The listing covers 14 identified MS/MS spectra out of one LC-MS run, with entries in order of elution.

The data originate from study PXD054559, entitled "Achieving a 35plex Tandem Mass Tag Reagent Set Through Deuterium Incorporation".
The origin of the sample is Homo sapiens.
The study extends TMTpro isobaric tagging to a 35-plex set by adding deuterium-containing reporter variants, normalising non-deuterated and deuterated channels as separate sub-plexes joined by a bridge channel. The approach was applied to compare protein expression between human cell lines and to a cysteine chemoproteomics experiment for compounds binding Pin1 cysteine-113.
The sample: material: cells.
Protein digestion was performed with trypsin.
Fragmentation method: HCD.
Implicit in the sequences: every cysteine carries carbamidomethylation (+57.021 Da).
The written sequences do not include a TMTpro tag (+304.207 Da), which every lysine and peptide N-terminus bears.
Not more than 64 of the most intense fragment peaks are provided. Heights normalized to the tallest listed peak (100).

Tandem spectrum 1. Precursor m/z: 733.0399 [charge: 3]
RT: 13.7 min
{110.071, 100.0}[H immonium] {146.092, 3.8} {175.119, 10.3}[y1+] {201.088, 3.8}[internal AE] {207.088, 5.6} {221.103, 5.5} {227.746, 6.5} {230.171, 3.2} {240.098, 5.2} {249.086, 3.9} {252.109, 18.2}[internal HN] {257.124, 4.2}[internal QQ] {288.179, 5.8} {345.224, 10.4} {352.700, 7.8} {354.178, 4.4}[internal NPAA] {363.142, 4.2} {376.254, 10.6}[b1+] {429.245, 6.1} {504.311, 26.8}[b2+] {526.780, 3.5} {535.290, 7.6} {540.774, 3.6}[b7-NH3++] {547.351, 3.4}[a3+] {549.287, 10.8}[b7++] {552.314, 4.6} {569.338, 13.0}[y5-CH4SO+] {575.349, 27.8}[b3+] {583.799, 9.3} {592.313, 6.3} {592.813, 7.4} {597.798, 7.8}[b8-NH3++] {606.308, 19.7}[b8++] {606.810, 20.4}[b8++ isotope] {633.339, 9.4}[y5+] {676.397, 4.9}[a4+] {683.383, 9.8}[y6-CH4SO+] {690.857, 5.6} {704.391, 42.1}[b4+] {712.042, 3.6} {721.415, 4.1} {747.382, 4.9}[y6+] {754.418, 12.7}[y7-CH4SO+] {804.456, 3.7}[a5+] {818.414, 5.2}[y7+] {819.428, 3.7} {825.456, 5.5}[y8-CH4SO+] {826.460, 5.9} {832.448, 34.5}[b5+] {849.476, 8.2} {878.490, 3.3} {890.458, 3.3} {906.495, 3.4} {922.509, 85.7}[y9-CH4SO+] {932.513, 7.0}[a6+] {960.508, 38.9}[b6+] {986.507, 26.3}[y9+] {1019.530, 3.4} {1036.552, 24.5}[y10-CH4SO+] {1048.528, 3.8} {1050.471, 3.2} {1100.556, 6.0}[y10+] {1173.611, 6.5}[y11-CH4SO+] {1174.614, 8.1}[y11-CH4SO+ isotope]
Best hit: AQAEQQHNPAANPTM[Oxidation]IR (confidence 99%)
Theoretical neutral mass: 2196.1030 Da; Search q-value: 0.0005; Source protein: CCR4-NOT transcription complex subunit 1 (CNOT1, A5YKK6); Residues: 1913-1929; Residues whose order the peaks leave open: P9-A10, P13-I16

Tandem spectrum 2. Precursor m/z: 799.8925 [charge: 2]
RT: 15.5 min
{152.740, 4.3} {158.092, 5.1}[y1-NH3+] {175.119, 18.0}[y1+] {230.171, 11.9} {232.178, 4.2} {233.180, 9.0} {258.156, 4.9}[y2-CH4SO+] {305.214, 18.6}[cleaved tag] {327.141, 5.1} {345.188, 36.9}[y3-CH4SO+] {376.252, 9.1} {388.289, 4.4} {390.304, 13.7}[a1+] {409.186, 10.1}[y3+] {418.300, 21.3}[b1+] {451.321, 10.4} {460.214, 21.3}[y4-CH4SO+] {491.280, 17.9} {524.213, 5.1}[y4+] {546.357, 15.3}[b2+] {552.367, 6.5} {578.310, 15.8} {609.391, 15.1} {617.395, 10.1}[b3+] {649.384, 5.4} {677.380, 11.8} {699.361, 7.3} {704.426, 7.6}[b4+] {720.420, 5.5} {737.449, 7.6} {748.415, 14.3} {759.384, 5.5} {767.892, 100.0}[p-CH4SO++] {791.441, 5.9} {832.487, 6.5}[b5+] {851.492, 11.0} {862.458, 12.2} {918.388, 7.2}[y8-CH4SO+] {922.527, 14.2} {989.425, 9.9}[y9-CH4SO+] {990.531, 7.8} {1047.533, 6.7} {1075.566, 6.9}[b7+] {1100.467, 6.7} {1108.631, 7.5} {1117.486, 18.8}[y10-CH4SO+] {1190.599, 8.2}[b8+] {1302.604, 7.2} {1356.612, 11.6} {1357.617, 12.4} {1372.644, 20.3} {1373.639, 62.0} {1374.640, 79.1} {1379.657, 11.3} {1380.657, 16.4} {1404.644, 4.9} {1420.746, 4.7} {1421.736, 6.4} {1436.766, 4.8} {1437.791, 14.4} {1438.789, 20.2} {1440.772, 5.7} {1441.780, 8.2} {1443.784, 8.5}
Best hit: IQASQQDDSM[Oxidation]R (confidence 90%)
Theoretical neutral mass: 1597.7691 Da; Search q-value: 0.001; Source protein: Lipolysis-stimulated lipoprotein receptor (LSR, Q86X29); Residues: 393-403; Residues whose order the peaks leave open: Q6-D7, S9-M10

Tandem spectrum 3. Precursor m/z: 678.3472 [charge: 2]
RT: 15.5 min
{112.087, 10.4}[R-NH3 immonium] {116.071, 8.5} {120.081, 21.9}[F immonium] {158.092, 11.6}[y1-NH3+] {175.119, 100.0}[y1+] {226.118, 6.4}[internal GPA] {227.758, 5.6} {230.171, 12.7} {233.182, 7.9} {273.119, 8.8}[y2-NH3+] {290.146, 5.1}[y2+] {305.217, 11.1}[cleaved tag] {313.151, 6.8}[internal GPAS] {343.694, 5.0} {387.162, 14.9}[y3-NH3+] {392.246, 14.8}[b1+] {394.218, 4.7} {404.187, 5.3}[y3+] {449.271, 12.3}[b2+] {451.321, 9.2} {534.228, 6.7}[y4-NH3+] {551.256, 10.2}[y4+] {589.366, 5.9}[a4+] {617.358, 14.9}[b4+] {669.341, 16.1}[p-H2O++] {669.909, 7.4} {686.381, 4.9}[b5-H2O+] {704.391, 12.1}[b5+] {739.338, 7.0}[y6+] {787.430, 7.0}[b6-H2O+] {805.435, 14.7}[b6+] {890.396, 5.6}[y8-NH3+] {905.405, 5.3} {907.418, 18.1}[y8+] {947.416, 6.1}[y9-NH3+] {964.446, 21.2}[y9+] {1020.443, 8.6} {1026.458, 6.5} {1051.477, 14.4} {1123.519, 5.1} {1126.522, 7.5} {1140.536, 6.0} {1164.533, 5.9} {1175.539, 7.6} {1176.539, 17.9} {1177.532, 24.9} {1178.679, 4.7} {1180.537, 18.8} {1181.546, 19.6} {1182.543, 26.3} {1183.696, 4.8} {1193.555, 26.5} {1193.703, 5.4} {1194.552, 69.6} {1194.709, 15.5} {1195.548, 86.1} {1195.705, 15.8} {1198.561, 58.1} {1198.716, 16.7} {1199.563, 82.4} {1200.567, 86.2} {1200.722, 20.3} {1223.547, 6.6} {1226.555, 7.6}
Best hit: SGPASTFNDR (confidence 99%)
Theoretical neutral mass: 1354.6802 Da; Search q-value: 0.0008; Source protein: Leucine--tRNA ligase, cytoplasmic (LARS1, Q9P2J5); Residues: 786-795; Residues whose order the peaks leave open: P3-A4

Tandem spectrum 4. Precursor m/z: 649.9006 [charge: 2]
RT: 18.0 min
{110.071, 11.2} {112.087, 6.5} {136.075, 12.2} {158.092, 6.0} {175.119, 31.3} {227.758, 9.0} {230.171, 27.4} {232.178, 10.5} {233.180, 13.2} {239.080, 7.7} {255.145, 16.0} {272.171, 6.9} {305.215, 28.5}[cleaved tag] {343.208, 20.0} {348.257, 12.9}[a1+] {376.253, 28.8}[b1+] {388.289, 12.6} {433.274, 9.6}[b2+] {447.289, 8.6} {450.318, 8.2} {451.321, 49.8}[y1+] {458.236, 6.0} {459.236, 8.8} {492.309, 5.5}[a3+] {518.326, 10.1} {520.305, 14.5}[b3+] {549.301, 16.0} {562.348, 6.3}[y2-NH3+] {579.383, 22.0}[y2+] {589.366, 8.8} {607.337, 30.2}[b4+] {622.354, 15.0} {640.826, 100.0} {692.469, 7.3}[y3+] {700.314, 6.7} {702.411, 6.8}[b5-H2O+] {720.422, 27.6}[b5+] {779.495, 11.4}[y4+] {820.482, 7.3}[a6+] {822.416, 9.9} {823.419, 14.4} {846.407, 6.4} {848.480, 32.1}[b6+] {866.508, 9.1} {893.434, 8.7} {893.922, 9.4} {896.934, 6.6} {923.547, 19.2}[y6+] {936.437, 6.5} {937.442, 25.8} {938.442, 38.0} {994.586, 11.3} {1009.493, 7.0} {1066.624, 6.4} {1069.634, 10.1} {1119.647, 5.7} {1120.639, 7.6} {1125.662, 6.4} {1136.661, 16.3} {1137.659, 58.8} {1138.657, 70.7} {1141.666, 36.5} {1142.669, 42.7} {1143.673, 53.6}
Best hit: AGSSLQK (confidence 99%)
Theoretical neutral mass: 1297.7851 Da; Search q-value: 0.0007; Source protein: Pre-mRNA-splicing factor ATP-dependent RNA helicase DHX16 (DHX16, O60231); Residues: 114-120; Residues whose order the peaks leave open: none

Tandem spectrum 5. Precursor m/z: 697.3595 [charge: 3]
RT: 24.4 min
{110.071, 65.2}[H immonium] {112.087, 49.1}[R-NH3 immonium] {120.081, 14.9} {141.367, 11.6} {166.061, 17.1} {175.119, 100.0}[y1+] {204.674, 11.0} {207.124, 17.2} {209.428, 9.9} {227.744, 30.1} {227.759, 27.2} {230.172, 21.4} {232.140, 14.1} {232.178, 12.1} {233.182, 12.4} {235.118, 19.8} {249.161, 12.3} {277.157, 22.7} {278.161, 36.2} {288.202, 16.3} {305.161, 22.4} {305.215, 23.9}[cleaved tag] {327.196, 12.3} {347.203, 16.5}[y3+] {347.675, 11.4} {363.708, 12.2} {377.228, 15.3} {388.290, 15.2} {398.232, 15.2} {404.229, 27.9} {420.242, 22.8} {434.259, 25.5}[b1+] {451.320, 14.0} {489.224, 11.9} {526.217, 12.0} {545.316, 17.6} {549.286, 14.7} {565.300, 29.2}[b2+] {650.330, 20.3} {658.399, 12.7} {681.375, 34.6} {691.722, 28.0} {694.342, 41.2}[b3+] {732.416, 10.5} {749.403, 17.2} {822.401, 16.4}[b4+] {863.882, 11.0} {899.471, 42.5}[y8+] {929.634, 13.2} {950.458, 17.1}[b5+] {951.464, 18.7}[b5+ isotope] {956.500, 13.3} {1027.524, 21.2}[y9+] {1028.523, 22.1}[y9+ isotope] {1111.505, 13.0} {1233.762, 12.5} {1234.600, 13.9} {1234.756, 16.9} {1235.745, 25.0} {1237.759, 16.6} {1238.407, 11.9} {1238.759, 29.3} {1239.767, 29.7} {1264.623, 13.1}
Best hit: EMEQQLQSSHQLTAR (confidence 99%)
Theoretical neutral mass: 2089.0547 Da; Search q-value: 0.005; Source protein: Kinesin-like protein KIFC3 (KIFC3, Q9BVG8); Residues: 295-309; Residues whose order the peaks leave open: S8-L12, T13-A14

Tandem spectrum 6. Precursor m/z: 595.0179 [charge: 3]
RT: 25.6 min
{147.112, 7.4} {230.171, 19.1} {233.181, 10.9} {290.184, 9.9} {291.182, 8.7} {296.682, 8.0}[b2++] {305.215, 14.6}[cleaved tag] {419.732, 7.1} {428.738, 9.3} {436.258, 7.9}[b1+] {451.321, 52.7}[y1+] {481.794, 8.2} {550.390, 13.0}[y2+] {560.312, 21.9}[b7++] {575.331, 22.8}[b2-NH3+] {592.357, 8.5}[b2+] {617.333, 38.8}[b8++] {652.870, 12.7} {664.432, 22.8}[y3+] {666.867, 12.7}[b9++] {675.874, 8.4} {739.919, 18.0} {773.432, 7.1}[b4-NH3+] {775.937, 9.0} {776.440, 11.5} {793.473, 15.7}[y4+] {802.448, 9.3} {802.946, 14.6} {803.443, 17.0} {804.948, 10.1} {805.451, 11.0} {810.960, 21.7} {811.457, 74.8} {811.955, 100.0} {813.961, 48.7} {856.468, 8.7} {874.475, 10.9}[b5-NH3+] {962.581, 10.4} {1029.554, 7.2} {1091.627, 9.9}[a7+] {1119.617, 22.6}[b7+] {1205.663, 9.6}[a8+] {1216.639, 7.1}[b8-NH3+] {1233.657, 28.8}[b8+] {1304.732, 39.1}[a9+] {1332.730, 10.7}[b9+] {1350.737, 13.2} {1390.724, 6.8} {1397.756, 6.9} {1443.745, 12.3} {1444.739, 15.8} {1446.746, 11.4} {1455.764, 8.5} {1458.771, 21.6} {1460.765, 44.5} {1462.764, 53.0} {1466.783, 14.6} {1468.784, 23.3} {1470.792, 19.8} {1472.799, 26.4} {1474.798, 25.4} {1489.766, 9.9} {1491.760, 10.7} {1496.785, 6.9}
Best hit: MRPTTVENVK (confidence 99%)
Theoretical neutral mass: 1782.0319 Da; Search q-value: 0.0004; Source protein: Bifunctional 3'-5' exonuclease/ATP-dependent helicase WRN (WRN, Q14191); Residues: 1190-1199; Residues whose order the peaks leave open: P3-V6

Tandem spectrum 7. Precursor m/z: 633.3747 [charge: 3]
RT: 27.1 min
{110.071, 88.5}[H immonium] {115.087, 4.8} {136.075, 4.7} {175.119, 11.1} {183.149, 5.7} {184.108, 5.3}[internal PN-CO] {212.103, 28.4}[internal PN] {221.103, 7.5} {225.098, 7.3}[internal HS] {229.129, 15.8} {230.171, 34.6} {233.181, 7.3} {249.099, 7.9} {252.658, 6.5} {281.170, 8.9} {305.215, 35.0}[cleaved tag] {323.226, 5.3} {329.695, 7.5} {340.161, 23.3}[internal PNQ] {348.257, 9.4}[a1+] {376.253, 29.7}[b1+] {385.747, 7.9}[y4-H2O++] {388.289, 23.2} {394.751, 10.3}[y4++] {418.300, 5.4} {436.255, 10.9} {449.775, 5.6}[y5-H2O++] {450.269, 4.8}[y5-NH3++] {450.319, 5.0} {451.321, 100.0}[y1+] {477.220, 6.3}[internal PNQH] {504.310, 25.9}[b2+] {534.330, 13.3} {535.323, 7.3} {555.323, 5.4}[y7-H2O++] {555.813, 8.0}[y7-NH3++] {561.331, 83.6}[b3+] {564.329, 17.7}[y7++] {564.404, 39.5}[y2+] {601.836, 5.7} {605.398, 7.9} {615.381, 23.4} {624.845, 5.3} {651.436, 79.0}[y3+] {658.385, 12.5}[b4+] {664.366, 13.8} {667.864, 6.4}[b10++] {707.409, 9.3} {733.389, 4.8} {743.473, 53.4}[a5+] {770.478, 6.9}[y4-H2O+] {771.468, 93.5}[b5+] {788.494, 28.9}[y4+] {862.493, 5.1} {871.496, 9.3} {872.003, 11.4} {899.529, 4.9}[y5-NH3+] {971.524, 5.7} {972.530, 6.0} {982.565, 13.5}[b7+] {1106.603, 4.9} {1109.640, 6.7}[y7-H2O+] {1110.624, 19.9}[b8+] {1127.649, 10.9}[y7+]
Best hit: AQGPLPNQHSLK (confidence 99%)
Theoretical neutral mass: 1897.1031 Da; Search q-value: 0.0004; Source protein: Angiomotin (AMOT, Q4VCS5); Residues: 220-231; Residues whose order the peaks leave open: P6-N7

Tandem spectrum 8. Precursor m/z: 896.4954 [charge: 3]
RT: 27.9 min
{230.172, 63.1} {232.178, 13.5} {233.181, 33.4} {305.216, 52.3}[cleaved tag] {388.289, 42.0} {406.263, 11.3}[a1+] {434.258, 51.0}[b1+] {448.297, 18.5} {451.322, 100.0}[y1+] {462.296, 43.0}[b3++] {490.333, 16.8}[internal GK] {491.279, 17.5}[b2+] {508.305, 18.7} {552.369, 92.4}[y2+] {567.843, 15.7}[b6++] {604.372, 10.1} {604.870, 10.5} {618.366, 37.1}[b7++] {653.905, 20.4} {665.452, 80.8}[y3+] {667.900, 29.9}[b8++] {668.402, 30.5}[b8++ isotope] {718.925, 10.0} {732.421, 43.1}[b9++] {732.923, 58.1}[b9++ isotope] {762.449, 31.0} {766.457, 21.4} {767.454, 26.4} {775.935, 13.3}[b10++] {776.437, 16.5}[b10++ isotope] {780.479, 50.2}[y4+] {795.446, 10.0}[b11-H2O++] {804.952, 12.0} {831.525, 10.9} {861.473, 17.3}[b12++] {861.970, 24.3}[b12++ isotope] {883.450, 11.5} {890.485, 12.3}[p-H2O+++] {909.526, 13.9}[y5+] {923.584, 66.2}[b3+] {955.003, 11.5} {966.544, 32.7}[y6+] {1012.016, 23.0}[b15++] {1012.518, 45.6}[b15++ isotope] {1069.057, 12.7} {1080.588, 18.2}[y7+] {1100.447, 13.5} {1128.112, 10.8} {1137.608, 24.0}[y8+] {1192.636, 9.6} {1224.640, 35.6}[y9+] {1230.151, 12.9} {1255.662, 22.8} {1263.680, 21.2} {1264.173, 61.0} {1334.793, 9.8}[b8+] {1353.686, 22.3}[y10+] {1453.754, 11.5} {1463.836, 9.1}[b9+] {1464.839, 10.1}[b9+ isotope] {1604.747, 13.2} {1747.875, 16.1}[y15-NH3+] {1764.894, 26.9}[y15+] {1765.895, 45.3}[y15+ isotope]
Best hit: EGKPGGTVESGNGEDLTK (confidence 99%)
Theoretical neutral mass: 2686.4595 Da; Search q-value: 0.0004; Source protein: Lariat debranching enzyme (DBR1, Q9UK59); Residues: 490-507; Residues whose order the peaks leave open: P4-G6

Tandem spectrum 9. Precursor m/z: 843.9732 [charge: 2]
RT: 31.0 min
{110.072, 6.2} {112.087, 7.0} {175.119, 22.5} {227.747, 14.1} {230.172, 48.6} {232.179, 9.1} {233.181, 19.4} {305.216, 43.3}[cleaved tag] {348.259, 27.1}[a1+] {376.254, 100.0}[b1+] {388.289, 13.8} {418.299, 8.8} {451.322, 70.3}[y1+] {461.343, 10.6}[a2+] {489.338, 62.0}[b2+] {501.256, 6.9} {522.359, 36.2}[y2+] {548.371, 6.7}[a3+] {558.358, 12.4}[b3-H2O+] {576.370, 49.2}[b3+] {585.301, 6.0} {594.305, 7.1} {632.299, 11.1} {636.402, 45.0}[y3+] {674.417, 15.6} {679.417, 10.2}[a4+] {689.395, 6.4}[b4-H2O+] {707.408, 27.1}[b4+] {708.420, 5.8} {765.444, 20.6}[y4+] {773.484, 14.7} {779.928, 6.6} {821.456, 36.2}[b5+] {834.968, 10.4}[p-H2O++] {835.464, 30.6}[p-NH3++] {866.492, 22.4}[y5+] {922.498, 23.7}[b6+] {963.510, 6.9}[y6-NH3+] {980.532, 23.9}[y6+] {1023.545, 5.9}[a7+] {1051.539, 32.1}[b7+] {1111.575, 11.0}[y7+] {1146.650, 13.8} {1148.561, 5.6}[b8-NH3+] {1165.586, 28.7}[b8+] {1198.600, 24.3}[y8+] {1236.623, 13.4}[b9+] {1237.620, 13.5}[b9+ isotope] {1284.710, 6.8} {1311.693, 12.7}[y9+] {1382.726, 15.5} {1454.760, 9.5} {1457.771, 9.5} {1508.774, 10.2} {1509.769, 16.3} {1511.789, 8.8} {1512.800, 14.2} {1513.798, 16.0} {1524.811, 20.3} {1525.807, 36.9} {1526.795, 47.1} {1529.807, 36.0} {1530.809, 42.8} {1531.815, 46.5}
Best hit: ALSMNTENAK (confidence 99%)
Theoretical neutral mass: 1685.9268 Da; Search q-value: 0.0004; Residues whose order the peaks leave open: none

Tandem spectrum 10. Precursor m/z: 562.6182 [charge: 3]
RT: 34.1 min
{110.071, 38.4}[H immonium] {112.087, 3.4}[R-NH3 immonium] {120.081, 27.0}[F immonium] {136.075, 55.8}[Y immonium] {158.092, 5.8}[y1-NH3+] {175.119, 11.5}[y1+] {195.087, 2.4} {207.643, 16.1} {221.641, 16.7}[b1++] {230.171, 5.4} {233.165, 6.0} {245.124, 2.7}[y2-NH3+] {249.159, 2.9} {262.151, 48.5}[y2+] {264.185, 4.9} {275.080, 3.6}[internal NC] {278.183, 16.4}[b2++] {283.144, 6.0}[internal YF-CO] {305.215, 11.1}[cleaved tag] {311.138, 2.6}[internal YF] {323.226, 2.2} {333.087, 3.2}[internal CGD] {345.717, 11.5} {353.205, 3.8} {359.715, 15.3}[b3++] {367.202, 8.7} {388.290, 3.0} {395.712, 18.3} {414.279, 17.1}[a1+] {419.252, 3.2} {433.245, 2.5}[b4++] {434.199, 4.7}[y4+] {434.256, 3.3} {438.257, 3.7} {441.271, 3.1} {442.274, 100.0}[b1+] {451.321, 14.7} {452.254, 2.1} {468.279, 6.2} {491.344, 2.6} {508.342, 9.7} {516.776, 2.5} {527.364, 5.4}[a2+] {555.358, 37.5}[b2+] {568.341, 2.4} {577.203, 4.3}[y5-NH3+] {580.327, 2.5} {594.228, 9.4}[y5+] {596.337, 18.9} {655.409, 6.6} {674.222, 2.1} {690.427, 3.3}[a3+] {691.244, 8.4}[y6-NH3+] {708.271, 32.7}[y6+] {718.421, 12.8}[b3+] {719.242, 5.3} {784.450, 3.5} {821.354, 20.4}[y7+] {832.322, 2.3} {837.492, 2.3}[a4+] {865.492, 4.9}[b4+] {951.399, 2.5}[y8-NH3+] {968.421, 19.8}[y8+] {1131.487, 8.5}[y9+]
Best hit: HIYFINCGDSR (confidence 99%)
Theoretical neutral mass: 1684.8316 Da; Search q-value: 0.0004; Source protein: Protein phosphatase 1B (PPM1B, O75688); Residues: 143-153; Residues whose order the peaks leave open: G8-D9

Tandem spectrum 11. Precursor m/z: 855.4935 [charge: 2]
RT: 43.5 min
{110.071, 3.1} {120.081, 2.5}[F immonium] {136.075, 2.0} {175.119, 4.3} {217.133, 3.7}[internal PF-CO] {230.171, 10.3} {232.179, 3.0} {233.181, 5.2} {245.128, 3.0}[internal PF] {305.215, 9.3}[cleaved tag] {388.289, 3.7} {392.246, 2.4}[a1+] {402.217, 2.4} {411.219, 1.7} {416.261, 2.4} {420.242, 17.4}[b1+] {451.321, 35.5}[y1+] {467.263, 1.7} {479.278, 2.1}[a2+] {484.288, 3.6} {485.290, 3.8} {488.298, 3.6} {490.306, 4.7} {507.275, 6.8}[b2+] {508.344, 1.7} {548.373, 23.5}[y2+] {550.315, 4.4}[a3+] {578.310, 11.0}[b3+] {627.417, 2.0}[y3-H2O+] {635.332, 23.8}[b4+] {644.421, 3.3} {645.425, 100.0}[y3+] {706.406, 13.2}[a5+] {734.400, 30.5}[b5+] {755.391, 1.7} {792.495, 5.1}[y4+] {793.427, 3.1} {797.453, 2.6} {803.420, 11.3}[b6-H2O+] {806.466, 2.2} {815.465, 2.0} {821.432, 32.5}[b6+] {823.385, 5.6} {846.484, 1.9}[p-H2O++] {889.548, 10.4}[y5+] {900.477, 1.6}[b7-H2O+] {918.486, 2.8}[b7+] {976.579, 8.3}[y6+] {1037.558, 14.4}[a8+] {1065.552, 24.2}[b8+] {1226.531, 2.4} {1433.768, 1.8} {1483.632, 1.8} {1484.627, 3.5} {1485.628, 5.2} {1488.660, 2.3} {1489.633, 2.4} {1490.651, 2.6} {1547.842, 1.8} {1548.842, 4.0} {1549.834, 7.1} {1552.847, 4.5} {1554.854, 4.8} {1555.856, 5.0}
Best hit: DSAGVSPFPPK (confidence 99%)
Theoretical neutral mass: 1708.9645 Da; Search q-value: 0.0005; Source protein: Protein PRRC2A (PRRC2A, P48634); Residues: 1549-1559; Residues whose order the peaks leave open: none

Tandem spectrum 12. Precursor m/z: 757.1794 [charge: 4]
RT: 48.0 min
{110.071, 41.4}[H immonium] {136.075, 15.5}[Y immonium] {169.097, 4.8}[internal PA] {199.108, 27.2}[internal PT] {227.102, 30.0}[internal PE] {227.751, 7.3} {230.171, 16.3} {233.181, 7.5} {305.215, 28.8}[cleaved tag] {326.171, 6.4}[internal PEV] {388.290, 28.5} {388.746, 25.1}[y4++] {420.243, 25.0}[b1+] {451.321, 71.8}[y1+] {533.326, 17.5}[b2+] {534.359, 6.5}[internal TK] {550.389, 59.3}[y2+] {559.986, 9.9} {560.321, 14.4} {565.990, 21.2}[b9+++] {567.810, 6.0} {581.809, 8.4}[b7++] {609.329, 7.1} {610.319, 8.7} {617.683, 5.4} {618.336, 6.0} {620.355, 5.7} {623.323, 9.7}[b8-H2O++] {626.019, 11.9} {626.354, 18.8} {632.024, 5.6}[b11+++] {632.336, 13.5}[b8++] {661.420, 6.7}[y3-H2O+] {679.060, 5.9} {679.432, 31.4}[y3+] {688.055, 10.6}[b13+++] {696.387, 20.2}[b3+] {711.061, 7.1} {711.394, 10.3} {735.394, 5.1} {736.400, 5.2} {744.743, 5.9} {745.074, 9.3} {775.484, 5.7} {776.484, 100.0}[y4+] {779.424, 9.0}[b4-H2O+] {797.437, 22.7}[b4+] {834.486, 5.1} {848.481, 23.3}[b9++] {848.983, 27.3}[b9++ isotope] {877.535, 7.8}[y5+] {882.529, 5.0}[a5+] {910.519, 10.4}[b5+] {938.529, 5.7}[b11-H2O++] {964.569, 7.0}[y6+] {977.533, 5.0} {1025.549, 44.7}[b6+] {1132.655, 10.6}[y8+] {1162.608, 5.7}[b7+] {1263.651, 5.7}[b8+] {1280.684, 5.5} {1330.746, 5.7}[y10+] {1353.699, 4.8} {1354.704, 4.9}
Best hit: DIYTIDHTKPTPASTPEVK (confidence 99%)
Theoretical neutral mass: 3024.6953 Da; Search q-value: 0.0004; Source protein: Lysine-specific demethylase 4C (KDM4C, Q9H3R0); Residues: 339-357; Residues whose order the peaks leave open: P10-T11, P12-A13

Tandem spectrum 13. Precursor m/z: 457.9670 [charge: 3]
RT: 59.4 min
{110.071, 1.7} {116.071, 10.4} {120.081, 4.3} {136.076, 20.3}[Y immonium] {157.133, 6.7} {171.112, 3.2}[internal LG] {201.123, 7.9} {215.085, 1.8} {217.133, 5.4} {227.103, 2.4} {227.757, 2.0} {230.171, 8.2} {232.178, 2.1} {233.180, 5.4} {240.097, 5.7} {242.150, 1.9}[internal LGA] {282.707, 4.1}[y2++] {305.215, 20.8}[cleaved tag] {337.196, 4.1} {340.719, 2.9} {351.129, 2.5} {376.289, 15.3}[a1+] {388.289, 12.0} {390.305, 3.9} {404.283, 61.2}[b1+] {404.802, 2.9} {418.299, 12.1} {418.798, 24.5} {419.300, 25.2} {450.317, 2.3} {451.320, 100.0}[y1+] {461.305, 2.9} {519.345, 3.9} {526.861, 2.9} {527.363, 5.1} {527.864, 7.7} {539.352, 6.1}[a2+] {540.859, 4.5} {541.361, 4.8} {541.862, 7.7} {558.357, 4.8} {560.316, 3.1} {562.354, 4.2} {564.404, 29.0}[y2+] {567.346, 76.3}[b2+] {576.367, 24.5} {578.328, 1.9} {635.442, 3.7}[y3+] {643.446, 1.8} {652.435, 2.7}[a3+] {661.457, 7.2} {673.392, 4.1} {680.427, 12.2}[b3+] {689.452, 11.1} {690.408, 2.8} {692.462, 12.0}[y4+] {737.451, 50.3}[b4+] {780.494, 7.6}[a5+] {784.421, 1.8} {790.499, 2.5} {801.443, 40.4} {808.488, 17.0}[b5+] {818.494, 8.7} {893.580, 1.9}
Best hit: VYLGALK (confidence 99%)
Theoretical neutral mass: 1370.8783 Da; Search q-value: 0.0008; Source protein: Pre-mRNA-processing-splicing factor 8 (PRPF8, Q6P2Q9); Residues: 87-93; Residues whose order the peaks leave open: none

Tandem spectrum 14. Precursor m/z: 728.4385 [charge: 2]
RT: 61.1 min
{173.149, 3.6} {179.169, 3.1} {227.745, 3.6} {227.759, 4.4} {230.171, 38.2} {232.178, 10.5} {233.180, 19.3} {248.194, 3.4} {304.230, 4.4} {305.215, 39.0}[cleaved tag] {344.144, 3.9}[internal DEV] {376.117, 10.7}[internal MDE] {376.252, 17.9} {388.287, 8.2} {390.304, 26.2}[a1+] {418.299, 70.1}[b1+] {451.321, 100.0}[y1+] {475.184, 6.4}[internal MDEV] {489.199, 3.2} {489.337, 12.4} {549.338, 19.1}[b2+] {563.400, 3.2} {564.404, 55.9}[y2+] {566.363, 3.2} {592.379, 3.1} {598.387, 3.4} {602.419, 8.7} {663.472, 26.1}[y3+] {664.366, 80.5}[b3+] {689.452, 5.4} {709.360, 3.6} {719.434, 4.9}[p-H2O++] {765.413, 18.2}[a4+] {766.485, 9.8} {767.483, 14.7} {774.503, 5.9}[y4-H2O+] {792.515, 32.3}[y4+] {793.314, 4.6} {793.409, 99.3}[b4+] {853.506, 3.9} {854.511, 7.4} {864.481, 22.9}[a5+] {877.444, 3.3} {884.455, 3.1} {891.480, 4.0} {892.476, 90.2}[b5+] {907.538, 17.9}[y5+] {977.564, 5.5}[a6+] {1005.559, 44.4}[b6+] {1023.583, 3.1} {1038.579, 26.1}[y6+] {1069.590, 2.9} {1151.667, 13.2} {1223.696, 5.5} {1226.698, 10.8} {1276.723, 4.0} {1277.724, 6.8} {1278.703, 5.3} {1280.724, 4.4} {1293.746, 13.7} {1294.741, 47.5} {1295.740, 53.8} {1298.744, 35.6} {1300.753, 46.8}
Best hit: LMDEVIK (confidence 99%)
Theoretical neutral mass: 1454.8664 Da; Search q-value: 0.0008; Source protein: Exosome complex component RRP43 (EXOSC8, Q96B26); Residues: 265-271; Residues whose order the peaks leave open: none